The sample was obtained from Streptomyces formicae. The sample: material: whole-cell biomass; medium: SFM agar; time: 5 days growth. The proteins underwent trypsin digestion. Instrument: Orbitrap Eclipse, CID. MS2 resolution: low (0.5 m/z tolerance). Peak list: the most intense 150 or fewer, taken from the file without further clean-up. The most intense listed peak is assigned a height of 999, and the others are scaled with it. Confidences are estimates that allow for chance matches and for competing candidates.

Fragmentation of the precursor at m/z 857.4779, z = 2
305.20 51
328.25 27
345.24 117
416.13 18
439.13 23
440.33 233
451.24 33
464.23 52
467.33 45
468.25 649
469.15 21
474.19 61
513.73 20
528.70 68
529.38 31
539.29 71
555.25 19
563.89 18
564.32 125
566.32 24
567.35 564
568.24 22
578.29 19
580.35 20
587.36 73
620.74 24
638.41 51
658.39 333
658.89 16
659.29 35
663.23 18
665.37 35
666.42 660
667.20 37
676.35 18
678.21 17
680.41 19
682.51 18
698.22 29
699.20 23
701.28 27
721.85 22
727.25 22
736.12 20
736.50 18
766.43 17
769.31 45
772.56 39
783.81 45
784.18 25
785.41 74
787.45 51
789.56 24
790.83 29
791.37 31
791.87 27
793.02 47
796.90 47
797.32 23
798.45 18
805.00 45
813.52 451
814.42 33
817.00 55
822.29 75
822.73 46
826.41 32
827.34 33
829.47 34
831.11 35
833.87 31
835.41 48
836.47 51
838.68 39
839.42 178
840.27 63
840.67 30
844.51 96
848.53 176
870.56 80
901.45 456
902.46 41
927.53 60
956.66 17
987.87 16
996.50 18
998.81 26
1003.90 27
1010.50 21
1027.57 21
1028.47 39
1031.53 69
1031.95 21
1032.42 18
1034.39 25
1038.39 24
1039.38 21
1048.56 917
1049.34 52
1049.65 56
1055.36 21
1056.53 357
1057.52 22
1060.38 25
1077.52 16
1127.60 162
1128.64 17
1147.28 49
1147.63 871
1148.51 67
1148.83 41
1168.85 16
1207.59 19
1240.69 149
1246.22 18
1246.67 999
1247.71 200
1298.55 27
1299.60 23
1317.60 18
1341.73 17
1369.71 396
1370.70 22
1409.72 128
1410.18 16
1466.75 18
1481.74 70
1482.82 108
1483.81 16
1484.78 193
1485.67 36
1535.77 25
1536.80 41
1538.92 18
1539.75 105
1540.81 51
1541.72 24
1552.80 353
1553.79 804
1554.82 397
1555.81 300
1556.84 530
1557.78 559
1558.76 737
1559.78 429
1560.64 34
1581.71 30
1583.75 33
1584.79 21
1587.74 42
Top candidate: (+304.21)-YVVFGGEALELGR, 99%
Chemical formula: C73[13C]7H125N17[15N]2O22
Explained intensity: 54%
Bonds covered: 12 of 12
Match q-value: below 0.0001
Source protein: Siderophore biosynthesis non-ribosomal peptide synthetase modules (KY5_3423, A0A291Q9R1)
Organism: Streptomyces formicae
Peak labels: [(1246.67, "y12"), (1048.56, "y10"), (1147.63, "y11"), (666.42, "b3"), (468.25, "b1"), (567.35, "b2"), (901.45, "y9"), (813.52, "b4"), (1369.71, "b10"), (1056.53, "b7"), (658.39, "y6"), (440.33, "a1"), (1247.71, "y12 isotope"), (848.53, "prec-H2O 2+"), (1127.60, "b8"), (1240.69, "b9"), (345.24, "y3"), (1482.82, "b11"), (1539.75, "b12"), (844.51, "y8"), (870.56, "b5"), (785.41, "a4"), (587.36, "y5"), (539.29, "a2"), (1031.53, "y10-NH3"), (1148.51, "y11 isotope"), (474.19, "y4"), (927.53, "b6"), (787.45, "y7"), (638.41, "a3"), (1540.81, "b12 isotope"), (902.46, "y9 isotope"), (814.42, "b4 isotope"), (826.41, "y8-H2O"), (328.25, "y3-NH3"), (1370.70, "b10 isotope"), (1057.52, "b7 isotope"), (568.24, "b2 isotope"), (469.15, "b1 isotope"), (1128.64, "b8 isotope"), (1483.81, "b11 isotope")]